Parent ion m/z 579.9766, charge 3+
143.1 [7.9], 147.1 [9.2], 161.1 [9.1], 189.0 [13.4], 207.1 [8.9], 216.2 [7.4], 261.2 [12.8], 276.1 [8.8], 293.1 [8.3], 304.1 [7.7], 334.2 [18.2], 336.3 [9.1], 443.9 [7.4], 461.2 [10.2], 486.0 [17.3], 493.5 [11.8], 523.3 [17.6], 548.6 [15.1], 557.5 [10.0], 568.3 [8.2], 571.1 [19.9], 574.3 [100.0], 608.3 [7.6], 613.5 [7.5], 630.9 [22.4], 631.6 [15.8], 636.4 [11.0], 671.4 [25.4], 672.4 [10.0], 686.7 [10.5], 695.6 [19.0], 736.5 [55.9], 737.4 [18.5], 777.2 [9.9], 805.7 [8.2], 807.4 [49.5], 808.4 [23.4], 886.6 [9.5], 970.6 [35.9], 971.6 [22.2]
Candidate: QGYEFQVSKPTVINK
P(correct): 0.99
Precursor mass error: -1.0 ppm
Backbone bonds with an ion: 10 of 14
From protein: Large ribosomal subunit assembly factor BipA (bipA, B8I1Z9)
Location: 378-392
Protein's organism: Ruminiclostridium cellulolyticum
Precursor neutral mass: 1736.908 Da
Assigned peaks: 147.1 y1, 261.2 y2, 336.3 y6(2+), 443.9 y8(2+), 461.2 b4-NH3 or b8-H2O(2+), 493.5 y9(2+), 548.6 y10-H2O(2+), 557.5 y10(2+), 608.3 b5-NH3, 630.9 y11(2+), 671.4 y6, 672.4 y6 iso1, 695.6 y12(2+), 777.2 y13(2+), 805.7 y14(2+), 886.6 y8

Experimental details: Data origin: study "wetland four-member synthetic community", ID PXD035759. Conditions of this sample: organism: Ruminiclostridium cellulolyticum + Desulfovibrio vulgaris + Methanospirillum hungatei + Methanosaeta concilii; strain: H10 + Hildenborough + JF-1 + GP6; material: cells (quad-culture cell pellet); medium: modified VM medium with 10 g/L cellulose. The proteins had been digested by trypsin. For these measurements the instrument was LTQ Orbitrap Elite and fragmentation was done by HCD. Low-resolution MS/MS; allow 0.5 m/z on fragment masses.